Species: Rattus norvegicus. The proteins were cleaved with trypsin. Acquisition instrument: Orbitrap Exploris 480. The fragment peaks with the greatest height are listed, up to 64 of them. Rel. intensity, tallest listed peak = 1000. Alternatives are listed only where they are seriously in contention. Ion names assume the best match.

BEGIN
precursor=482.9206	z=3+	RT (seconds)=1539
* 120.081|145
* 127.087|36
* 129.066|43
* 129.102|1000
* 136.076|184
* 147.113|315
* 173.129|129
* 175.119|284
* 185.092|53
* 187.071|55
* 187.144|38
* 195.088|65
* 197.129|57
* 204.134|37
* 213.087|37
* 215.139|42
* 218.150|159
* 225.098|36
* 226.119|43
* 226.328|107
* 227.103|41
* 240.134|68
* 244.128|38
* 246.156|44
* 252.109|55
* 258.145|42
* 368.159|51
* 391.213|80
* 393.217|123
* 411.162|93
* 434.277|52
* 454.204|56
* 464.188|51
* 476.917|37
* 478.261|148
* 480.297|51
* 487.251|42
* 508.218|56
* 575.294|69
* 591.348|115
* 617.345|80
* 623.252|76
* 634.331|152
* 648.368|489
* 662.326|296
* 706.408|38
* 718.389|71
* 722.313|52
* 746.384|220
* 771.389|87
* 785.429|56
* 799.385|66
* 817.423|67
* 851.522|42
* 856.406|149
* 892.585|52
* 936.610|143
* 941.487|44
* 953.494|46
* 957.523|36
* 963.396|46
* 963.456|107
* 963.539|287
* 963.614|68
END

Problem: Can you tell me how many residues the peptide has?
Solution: 13 residues in total.

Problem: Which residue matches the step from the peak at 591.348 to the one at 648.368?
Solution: The separation is 57.020, consistent with glycine (G) at residue mass 57.021.

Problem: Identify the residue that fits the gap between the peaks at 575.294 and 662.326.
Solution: Subtraction gives 87.032, which matches the residue mass of serine (S) (87.032).

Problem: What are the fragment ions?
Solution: 175.12 y1, 478.26 y4, 591.35 y5, 648.37 y6, 785.43 y7, 393.22 y7²⁺, 391.21 b3, 575.29 b5, 662.33 b6, 799.39 b7, 856.41 b8, 941.49 y9-H2O, 634.33 a6, 771.39 a7, 476.92 precursor-H2O³⁺, 120.08 imm F

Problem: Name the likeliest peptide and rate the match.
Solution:
1. RSFPSSHGLTTTR (prob. 99%)